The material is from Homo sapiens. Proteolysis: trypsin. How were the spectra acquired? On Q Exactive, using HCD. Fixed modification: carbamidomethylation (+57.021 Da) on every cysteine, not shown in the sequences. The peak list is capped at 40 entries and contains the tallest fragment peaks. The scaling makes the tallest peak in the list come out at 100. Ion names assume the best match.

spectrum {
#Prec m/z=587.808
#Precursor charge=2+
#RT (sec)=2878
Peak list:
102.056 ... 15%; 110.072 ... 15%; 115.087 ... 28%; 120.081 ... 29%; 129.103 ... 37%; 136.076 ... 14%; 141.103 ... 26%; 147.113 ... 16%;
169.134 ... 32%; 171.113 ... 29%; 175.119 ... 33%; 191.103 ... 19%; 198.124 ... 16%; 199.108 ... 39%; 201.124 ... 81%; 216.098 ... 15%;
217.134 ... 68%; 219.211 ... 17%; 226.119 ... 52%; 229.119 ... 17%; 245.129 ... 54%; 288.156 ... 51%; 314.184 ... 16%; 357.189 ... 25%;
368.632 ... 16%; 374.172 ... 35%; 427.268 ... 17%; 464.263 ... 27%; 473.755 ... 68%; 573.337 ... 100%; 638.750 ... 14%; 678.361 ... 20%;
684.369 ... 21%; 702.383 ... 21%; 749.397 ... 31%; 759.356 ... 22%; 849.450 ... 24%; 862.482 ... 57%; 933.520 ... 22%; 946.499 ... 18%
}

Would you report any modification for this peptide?
Yes, namely a diglycine remnant of ubiquitin on K8.

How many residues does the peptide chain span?
Number of residues: 9.

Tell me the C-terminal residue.
Lysine, symbol K.

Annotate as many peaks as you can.
Imm-E 102.056 | Imm-F 120.081 | y1-H2O 129.103 | y1 147.113 | a2 201.124 | b2 229.119 | int PFE 374.172 | y7 2+ 473.755 | y4 573.337 | y5-H2O 684.369 | y5 702.383 | y6 849.450 | y7 946.499

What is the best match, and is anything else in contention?
DLPFEPSK[GG]K
How sure: 99%